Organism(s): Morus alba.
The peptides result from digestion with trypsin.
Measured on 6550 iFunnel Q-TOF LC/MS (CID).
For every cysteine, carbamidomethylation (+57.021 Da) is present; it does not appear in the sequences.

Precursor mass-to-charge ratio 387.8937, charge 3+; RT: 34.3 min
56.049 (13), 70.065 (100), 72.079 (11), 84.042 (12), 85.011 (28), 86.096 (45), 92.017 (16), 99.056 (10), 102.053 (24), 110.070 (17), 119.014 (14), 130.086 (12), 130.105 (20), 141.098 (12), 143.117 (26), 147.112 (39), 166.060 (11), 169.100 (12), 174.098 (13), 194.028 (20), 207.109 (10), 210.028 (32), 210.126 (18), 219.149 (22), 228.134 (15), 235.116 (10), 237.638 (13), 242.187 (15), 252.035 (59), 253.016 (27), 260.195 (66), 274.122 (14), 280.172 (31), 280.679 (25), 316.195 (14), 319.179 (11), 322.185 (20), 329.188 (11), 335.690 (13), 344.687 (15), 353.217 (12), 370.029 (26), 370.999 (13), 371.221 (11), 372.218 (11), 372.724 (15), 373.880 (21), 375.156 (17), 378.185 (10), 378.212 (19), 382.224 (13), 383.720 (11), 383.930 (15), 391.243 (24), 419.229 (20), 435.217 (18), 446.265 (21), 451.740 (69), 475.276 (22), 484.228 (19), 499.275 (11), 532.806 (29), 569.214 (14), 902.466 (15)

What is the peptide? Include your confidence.
- PAIHPATVDLK: 95%

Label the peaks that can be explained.
- 70.065: P immonium
- 72.079: V immonium
- 86.096: L/I immonium
- 110.070: H immonium
- 130.086: y1-NH3
- 147.112: y1
- 169.100: b2
- 210.126: b4 2+
- 242.187: y2-H2O
- 260.195: y2
- 322.185: int AIH
- 335.690: b7-H2O 2+
- 344.687: b7 2+
- 372.218: y7 2+
- 382.224: prec-NH3 3+
- 451.740: b9 2+
- 499.275: b10-H2O 2+
- 532.806: y10 2+
- 902.466: b9

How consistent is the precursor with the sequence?
The expected m/z is 387.8924, making the error +3.4 ppm.

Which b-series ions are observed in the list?
b2, b4, b7 and b9.